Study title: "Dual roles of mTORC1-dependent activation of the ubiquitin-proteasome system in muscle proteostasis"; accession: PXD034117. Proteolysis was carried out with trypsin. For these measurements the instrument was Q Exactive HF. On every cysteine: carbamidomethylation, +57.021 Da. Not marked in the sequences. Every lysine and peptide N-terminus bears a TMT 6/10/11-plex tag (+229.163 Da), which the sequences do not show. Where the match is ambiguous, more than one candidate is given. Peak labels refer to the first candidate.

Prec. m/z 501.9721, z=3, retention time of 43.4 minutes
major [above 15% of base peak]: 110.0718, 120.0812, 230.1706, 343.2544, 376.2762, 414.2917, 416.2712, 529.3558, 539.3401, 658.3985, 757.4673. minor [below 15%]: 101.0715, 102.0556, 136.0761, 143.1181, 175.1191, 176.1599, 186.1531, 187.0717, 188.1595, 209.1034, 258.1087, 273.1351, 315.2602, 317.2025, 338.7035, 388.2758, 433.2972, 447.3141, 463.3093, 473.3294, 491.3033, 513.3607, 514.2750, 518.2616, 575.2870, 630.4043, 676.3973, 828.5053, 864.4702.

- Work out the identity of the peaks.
  * 376.28 = y1
* 539.34 = y2
* 676.40 = y3
* 338.70 = y3(2+)
* 317.20 = b1
* 416.27 = b2
* 529.36 = b3
* 658.40 = b4
* 757.47 = b5
* 828.51 = b6
* 388.28 = a2
* 630.40 = a4
* 209.10 = int(AH)
* 102.06 = E immonium
* 110.07 = H immonium
* 136.08 = Y immonium
* 230.17 = whole tag

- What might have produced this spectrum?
  SVLEVAHYK
P(correct): 99%

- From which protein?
  Complement component C8 beta chain (C8b, Q8BH35), residues 296 to 304.